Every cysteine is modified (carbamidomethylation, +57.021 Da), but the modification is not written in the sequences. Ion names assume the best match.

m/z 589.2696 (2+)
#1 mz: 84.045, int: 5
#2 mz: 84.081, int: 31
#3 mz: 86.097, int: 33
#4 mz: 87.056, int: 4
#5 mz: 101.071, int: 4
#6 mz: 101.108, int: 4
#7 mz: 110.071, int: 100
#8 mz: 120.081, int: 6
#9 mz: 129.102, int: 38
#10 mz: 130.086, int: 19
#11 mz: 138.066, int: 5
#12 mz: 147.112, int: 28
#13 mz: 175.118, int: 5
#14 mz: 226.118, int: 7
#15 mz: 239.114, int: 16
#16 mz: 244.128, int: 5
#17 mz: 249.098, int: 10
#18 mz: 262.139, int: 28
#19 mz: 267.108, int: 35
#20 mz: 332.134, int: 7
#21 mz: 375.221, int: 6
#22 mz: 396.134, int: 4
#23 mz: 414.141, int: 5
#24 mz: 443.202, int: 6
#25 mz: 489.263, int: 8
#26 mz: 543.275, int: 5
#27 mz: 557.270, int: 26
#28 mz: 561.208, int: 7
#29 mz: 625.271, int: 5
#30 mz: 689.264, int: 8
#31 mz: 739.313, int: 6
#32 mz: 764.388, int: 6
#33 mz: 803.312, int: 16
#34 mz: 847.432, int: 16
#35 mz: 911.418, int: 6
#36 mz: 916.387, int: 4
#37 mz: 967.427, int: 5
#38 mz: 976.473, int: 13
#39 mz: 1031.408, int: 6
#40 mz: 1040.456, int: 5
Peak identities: {"84.045": "imm(E-H2O)", "84.081": "imm(K-NH3)", "86.097": "imm(L/I)", "87.056": "imm(N)", "101.071": "imm(Q)", "101.108": "imm(K)", "110.071": "imm(H)", "120.081": "imm(F)", "129.102": "y1-H2O", "130.086": "y1-NH3", "147.112": "y1", "239.114": "a2", "244.128": "y2-H2O", "249.098": "b2-H2O", "262.139": "y2", "267.108": "b2", "375.221": "y3", "396.134": "b3-H2O", "414.141": "b3", "489.263": "y4", "557.270": "prec-CH4SO²⁺", "561.208": "b4", "625.271": "b5-CH4SO", "689.264": "b5", "739.313": "b6-CH4SO", "764.388": "y6", "803.312": "b6", "911.418": "y7", "916.387": "b7", "967.427": "b8-CH4SO", "1031.408": "b8", "1040.456": "y8"}
Match: HEM(ox)FQNLDK
Confidence: near certain
Calculated monoisotopic mass: 1176.5234 Da; Error: +1.1 ppm; Share of listed intensity explained: 89%; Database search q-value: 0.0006; From protein: 3-hydroxybutyryl-CoA dehydrogenase (HMP0721_1665, E6MHW0); Species: Pseudoramibacter alactolyticus; Order not fixed by the main ion series: none

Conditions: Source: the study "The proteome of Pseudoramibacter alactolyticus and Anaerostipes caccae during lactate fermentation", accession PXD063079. Species listed for the study: Anaerostipes caccae and Pseudoramibacter alactolyticus. Recorded for this sample: material: cells; time: mid-exponential phase. enzyme=trypsin. Spectra from Q Exactive, fragmentation method HCD.